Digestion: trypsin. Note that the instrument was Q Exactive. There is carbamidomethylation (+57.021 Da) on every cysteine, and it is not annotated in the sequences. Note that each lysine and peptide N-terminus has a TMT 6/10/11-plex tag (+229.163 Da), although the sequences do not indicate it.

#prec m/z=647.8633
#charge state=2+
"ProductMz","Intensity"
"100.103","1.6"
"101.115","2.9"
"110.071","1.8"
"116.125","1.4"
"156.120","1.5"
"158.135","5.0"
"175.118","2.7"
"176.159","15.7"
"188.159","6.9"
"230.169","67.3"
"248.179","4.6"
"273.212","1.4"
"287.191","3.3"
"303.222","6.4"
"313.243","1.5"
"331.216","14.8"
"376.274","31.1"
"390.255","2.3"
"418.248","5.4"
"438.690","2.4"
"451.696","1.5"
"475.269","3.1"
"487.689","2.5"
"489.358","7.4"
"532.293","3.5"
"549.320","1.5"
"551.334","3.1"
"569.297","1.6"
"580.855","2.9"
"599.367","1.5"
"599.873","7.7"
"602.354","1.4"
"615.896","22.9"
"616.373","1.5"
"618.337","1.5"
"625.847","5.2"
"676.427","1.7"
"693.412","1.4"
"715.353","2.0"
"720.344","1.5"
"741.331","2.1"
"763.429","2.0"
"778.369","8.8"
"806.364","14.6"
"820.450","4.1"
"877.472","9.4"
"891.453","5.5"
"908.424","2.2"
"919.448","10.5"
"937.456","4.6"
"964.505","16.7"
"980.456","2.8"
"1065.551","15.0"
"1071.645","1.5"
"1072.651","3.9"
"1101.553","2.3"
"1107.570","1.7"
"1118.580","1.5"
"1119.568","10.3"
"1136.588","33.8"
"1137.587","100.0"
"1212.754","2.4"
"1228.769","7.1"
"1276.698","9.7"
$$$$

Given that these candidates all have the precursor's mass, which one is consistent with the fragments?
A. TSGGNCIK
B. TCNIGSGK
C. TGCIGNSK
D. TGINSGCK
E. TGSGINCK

Option: A; peptide: TSGGNCIK. The matched b and y ions number 12 for A, 4 for B, 4 for C, 4 for D and 8 for E.

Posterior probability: 99%
Fragment annotation: 230.169 intact tag | 303.222 a1 | 331.216 b1 | 376.274 y1 | 390.255 a2 | 418.248 b2 | 475.269 b3 | 489.358 y2 | 532.293 b4 | 763.429 y4 | 778.369 a6 | 806.364 b6 | 820.450 y5 | 877.472 y6 | 891.453 a7 | 919.448 b7 | 964.505 y7